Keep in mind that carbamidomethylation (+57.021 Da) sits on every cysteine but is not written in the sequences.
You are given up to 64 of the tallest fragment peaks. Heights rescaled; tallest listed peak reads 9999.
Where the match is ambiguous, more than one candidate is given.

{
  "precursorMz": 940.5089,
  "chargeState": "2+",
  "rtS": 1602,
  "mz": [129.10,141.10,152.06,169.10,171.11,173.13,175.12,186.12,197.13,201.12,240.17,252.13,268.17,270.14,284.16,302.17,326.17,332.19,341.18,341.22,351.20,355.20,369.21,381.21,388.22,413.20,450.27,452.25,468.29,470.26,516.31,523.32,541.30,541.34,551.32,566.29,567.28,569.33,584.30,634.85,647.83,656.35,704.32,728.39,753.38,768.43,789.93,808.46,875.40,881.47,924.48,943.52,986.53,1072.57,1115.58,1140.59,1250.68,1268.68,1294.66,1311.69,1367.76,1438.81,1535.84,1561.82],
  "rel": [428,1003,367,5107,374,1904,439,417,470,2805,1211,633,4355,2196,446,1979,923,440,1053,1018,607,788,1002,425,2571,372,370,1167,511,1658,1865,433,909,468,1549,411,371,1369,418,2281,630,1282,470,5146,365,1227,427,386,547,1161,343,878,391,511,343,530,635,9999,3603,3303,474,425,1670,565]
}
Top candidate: SLTPAVPVESK(carb)PDKPSGK (prob. 0.98)
PTMs: carbamylation on K11 | Calculated monoisotopic mass: 1879.0051 Da | Share of listed intensity explained: 63% | Bonds covered: 8 of 17 | Protein: Calpastatin (CAST, P20810) | Neutral mass: 1879.003 Da | Residues the ladder does not order: S1-L2, P4-A5, P7-E9, S10-K11, P12-D13, P15-K18
Peak identities: 129.10 is y1-H2O | 141.10 is int. PA-CO | 169.10 is int. PA | 171.11 is int. AV | 173.13 is a2 | 186.12 is y2-H2O | 197.13 is int. VP | 201.12 is b2 | 252.13 is int. TPA-H2O | 268.17 is int. PAV | 270.14 is int. TPA | 284.16 is b3-H2O | 302.17 is b3 | 326.17 is int. PVE | 341.18 is int. PDK | 369.21 is int. TPAV | 381.21 is b4-H2O | 388.22 is y4 | 413.20 is int. PVES | 452.25 is b5-H2O | 470.26 is b5 | 516.31 is y5 | 541.34 is a6 | 551.32 is b6-H2O | 569.33 is b6 | 584.30 is int. PVESK(carb) | 647.83 is y12-NH3++ | 656.35 is y12++ | 728.39 is y7 | 789.93 is y15++ | 986.53 is y9 | 1294.66 is y12-NH3 | 1311.69 is y12 | 1561.82 is y15-NH3

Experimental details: The sample was prepared from Homo sapiens. The sample: clinical group: histologically normal; time: adult; material: monocytes; extract: basic reversed-phase peptide fractionation; method: basic reversed-phase fractionation, LTQ Orbitrap Elite; fraction: 17. The proteins were cleaved with trypsin. Fragmentation used: HCD.